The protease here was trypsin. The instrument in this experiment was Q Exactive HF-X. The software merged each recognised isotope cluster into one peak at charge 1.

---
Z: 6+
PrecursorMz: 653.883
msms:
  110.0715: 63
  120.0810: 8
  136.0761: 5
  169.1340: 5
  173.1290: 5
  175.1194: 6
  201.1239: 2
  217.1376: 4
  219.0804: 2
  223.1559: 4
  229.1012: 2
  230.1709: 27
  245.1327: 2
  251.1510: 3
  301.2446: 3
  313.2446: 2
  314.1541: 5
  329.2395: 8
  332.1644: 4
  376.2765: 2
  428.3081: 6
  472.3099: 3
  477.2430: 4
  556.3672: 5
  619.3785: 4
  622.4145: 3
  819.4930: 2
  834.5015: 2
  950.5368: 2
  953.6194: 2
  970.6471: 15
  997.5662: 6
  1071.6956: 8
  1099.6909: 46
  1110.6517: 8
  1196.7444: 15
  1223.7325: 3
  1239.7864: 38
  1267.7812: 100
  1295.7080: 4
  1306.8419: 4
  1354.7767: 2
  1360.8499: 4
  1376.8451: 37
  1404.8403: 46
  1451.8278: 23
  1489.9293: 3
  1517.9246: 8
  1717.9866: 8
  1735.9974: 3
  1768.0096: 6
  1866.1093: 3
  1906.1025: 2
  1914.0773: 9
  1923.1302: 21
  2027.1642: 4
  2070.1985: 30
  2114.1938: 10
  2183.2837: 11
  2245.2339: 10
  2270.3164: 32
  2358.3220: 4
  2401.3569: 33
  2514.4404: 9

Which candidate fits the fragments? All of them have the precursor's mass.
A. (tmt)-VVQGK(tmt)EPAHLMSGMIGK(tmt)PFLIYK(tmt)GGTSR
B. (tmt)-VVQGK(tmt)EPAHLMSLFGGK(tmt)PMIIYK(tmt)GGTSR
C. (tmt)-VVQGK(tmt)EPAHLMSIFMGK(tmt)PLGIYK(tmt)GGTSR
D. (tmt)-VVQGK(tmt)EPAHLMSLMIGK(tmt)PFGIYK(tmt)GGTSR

(tmt)-VVQGK(tmt)EPAHLMSLFGGK(tmt)PMIIYK(tmt)GGTSR, listed as B.

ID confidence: 0.99
Interpreted peaks:
110.0715	imm H
120.0810	imm F
136.0761	imm Y
173.1290	int(SL-CO)
175.1194	y1+
201.1239	int(SL)
217.1376	int(LM-CO)
219.0804	int(MS)
223.1559	int(HL-CO)
229.1012	int(PM)
230.1709	tag ion
245.1327	int(LM)
251.1510	int(HL)
301.2446	a1+
314.1541	int(LMS-H2O)
329.2395	b1+
332.1644	int(LMS)
428.3081	b2+
472.3099	int(GGK(tmt))
477.2430	y5+
556.3672	b3+
619.3785	int(FGGK(tmt))
834.5015	y6+
953.6194	b5-NH3+
970.6471	b5+
997.5662	y7+
1071.6956	a6+
1099.6909	b6+
1110.6517	y8+
1196.7444	b7+
1223.7325	y9+
1239.7864	a8+
1267.7812	b8+
1354.7767	y10+
1376.8451	a9+
1404.8403	b9+
1451.8278	y11+
1489.9293	a10+
1517.9246	b10+
1717.9866	b12-H2O+
1735.9974	b12+
1866.1093	y13+
1906.1025	y14-NH3+
1923.1302	y14+
2070.1985	y15+
2183.2837	y16+
2270.3164	y17+
2401.3569	y18+
2514.4404	y19+